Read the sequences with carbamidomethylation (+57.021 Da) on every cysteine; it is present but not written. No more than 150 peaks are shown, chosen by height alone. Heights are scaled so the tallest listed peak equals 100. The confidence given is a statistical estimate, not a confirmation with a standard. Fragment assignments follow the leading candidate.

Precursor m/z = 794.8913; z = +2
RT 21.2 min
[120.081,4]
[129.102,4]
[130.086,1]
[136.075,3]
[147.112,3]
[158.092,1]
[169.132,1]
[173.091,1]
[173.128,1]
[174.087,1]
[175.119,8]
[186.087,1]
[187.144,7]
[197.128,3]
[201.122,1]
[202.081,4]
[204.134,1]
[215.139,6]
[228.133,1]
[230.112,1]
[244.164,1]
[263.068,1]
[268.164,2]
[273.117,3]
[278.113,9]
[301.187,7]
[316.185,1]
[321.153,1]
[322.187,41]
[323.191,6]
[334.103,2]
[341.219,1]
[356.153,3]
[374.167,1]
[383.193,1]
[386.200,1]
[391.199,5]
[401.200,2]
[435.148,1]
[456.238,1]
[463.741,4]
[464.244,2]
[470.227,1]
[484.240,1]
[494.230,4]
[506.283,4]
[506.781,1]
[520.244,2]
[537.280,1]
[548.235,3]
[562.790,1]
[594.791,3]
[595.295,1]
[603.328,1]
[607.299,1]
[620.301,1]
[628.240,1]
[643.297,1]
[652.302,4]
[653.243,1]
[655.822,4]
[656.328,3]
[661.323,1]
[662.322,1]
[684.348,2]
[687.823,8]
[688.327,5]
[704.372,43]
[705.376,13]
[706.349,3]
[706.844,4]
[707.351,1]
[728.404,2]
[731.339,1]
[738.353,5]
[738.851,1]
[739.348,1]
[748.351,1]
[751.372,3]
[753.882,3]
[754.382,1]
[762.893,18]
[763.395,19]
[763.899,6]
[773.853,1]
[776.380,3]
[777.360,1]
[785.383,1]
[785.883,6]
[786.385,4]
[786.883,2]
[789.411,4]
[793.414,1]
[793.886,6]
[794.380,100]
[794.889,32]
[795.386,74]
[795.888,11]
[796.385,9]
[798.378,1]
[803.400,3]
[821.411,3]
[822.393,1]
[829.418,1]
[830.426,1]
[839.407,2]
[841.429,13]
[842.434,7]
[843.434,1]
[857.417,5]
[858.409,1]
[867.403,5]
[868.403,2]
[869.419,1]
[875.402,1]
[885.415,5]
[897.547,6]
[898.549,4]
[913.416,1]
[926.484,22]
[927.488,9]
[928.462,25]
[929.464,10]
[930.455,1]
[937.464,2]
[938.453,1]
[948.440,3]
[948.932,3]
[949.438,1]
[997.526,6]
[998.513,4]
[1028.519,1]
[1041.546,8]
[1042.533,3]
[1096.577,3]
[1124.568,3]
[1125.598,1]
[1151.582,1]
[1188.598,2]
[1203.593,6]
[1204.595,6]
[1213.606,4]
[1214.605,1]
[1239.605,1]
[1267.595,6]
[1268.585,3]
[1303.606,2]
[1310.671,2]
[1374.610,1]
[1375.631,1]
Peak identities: y1 +R (175.119) | y2 +F (322.187) | y4 +GD (494.230) | y6 +PL (704.372) | y7 +H (841.429) | y8 +S (928.462) | y9 +I (1041.546) | y10 +M[Oxidation] (1188.598) | y10++ (594.791) | y11 +D (1303.606) | y11++ (652.302) | y12++ +A (687.823) | y13++ +T (738.353) | b2 +LT (215.139) | b4 +AD (401.200) | b5 +M[Oxidation] (548.235) | b6 +I (661.323) | b7 +S (748.351) | b8 +H (885.415) | b12 (1267.595) | y1-NH3 (158.092) | y11-H2O++ (643.297) | y12-CH4SO++ (655.822) | y13-CH4SO++ (706.349) | b2-H2O (197.128) | b3-H2O (268.164) | b4-H2O (383.193) | b5-CH4SO (484.240) | b8-CH4SO (821.411) | b8-H2O (867.403) | b12-CH4SO (1203.593) | a2 (187.144) | a5 (520.244) | a8 (857.417) | a12 (1239.605) | parent-CH4SO++ (762.893) | parent-H2O++ (785.883) | parent++ (794.889) | TA internal (173.091) | IS-CO internal (173.128) | IS internal (201.122) | DM[Oxidation] internal (263.068) | Imm-F (120.081) | y2 iso1 (323.191) | y10++ iso1 (595.295) | y12-CH4SO++ iso1 (656.328) | b6 iso1 (662.322) | y12++ iso1 (688.327) | y6 iso1 (705.376) | y13-CH4SO++ iso1 (706.844) | y13-CH4SO++ iso2 (707.351) | y13++ iso1 (738.851) | y13++ iso2 (739.348) | parent-CH4SO++ iso1 (763.395) | parent-CH4SO++ iso2 (763.899) | parent-H2O++ iso1 (786.385) | parent-H2O++ iso2 (786.883) | y7 iso1 (842.434) | y7 iso2 (843.434) | b8-H2O iso1 (868.403) | y8 iso1 (929.464) | b12-CH4SO iso1 (1204.595)
Peptide candidates:
1. LTADM[Oxidation]ISHPLGDFR (99%)
Mods: oxidation on M5
Chemical formula: C69H109N19O22S
Calculated monoisotopic mass: 1587.7715 Da
Error: -2.2 ppm
Matched intensity: 50%
From protein: Cdc42 effector protein 1 (CDC42EP1, Q00587)
Location: 33-46
Taxon: Homo sapiens
Residues whose order the peaks leave open: P9-L10, G11-D12

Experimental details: The sample was sourced from Homo sapiens. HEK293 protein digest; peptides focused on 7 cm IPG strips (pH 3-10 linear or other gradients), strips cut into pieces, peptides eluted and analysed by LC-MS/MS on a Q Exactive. The sample: run type: fraction series; strain: HEK293; material: cells; fraction: 09. Protease for the digest: trypsin. Fragmentation: HCD.